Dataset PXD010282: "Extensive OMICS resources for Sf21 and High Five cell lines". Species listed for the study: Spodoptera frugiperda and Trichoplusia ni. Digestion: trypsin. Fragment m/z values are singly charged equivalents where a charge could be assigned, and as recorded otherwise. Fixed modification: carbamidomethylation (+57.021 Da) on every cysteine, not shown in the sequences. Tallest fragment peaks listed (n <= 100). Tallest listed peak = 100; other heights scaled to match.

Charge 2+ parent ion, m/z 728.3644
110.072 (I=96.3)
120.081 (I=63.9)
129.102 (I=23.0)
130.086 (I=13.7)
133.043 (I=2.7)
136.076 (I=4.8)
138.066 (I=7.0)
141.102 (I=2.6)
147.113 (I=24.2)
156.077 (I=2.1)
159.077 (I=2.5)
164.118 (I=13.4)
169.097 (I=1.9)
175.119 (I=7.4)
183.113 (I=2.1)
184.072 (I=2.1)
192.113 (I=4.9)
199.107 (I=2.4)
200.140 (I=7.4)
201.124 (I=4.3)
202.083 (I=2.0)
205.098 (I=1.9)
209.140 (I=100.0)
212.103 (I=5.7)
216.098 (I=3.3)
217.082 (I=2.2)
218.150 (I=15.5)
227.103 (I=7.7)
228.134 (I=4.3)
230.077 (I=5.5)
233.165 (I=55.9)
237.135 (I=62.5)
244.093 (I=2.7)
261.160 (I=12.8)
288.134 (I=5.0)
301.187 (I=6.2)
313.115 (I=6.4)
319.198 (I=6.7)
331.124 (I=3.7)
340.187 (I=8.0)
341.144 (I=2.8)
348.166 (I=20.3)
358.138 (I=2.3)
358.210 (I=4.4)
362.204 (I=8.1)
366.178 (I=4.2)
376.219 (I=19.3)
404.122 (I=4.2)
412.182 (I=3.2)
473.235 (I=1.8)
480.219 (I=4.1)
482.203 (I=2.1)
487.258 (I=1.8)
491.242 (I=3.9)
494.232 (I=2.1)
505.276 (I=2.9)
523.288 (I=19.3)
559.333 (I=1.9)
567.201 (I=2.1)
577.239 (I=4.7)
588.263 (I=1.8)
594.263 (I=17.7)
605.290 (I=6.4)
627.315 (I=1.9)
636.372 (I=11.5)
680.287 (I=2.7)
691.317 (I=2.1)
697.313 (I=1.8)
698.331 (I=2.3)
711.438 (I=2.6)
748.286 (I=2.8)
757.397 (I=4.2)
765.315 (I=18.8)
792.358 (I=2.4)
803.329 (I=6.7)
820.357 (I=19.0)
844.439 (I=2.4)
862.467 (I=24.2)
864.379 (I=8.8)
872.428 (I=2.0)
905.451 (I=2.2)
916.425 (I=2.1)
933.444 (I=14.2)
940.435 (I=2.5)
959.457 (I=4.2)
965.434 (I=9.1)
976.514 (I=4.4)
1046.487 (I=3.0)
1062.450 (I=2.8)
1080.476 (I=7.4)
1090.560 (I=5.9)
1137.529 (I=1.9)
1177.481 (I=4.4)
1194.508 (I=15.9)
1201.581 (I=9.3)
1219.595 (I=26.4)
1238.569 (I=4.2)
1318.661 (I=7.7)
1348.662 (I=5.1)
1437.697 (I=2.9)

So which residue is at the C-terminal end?
Lysine (K)

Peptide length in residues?
13 residues long.

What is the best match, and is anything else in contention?
HVENNPELFGTAK
Assignment confidence: firm, 99%

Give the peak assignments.
110.072,imm H
120.081,imm F
129.102,y1-H2O
130.086,y1-NH3
147.113,y1
159.077,internal GT
199.107,internal PE-CO
200.140,y2-H2O
201.124,y2-NH3
205.098,internal FG
209.140,a2
212.103,internal NP
216.098,internal EN-CO
218.150,y2
227.103,internal PE
233.165,internal LF-CO
237.135,b2
244.093,internal EN
261.160,internal LF
301.187,y3-H2O
319.198,y3
340.187,internal PEL
341.144,internal NPE
348.166,b3-H2O
358.138,internal ENN
358.210,y4-H2O
366.178,b3
376.219,y4
480.219,b4
487.258,internal PELF
505.276,y5-H2O
523.288,y5
577.239,b5-NH3
594.263,b5
636.372,y6
691.317,b6
803.329,b7-NH3
820.357,b7
862.467,y8
905.451,a8
933.444,b8
976.514,y9
1090.560,y10
1137.529,b10
1201.581,y11-H2O
1219.595,y11
1238.569,b11
1318.661,y12

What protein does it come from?
tRNA (guanine(26)-N(2))-dimethyltransferase (LOC118274247, A0A9R0EPM5, Spodoptera frugiperda), residues 365 to 377; the same sequence is also encoded elsewhere (other genes: 1).

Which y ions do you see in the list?
y1, y2, y3, y4, y5, y6, y8, y9, y10, y11 and y12.

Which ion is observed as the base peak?
Ion a2 is the peak at m/z 209.140: the first 2 residues (HV), charge 1+, minus CO.

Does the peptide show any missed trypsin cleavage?
None were missed.